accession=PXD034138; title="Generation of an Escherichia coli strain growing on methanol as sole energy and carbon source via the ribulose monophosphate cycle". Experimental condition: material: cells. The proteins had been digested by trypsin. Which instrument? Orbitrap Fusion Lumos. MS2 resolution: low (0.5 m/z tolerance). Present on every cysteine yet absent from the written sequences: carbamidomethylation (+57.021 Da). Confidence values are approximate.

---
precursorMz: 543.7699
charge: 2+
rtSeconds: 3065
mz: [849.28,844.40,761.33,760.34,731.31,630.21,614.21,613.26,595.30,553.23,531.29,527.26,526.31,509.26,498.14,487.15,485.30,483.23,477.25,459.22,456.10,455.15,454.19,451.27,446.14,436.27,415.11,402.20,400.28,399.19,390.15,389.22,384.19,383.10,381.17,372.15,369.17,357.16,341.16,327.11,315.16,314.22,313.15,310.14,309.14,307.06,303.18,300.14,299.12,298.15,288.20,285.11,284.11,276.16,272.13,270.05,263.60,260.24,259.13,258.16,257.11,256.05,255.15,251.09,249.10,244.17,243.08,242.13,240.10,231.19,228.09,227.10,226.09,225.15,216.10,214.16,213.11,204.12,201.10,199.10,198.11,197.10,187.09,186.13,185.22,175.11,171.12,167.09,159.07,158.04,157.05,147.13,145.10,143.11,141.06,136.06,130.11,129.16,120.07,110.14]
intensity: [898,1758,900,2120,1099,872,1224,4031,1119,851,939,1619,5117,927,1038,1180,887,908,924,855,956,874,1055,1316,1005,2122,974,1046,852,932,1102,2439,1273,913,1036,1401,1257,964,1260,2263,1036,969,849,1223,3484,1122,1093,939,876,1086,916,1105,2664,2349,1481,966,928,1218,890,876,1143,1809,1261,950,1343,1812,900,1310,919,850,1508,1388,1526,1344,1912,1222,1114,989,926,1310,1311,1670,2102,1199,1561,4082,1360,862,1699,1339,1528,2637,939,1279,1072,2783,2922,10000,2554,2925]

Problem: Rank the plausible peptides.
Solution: (pyro)-QSQFSHITR
Reliability: very strong

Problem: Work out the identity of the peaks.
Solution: 175.11 -> y1, 276.16 -> y2, 389.22 -> y3, 526.31 -> y4, 613.26 -> y5, 760.34 -> y6, 199.10 -> b2, 327.11 -> b3, 157.05 -> y1-H2O, 259.13 -> y2-NH3, 309.14 -> b3-H2O, 171.12 -> a2, 110.14 -> immonium H, 120.07 -> immonium F, 527.26 -> y4 isotope, 614.21 -> y5 isotope, 761.33 -> y6 isotope

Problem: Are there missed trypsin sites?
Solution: No.

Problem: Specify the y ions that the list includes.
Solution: y1, y2, y3, y4, y5 and y6.